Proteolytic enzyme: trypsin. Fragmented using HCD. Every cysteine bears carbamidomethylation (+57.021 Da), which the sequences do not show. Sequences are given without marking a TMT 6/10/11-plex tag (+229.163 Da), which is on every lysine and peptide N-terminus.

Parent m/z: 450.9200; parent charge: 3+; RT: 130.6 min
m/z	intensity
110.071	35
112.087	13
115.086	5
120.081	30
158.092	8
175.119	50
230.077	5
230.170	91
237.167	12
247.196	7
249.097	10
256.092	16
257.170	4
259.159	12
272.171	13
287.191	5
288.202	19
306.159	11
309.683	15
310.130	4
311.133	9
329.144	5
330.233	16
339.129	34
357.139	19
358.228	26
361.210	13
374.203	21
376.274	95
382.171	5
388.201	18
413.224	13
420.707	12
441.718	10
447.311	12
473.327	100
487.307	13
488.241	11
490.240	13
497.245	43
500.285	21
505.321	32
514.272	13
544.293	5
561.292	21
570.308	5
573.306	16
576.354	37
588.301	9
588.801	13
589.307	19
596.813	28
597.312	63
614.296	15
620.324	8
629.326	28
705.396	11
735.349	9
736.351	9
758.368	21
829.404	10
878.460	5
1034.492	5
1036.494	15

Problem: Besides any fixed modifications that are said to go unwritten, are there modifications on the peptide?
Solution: None to report.

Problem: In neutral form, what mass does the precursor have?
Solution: In daltons, 1349.738, from (m/z − 1.00728) × 3.

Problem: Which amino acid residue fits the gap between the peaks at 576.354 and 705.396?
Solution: They sit 129.042 apart, and that matches glutamate (E) (residue mass 129.043).

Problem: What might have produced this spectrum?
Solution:
1. MREEAEK, confident, 99%

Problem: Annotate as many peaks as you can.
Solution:
112.087: Imm-R-NH3
230.170: whole tag
259.159: b2^2
361.210: b1
376.274: y1
388.201: b4^2
487.307: y2-H2O
488.241: b6^2
500.285: b2-NH3
505.321: y2
576.354: y3
629.326: b3-NH3
705.396: y4
758.368: b4-NH3
829.404: b5-NH3
Probable co-eluting peptide: GAFDDTTTHR/3 at m/z 450.56, with y1 175.119, b2 358.228, y3 413.224, y4 514.272, b4 620.324, b5 735.349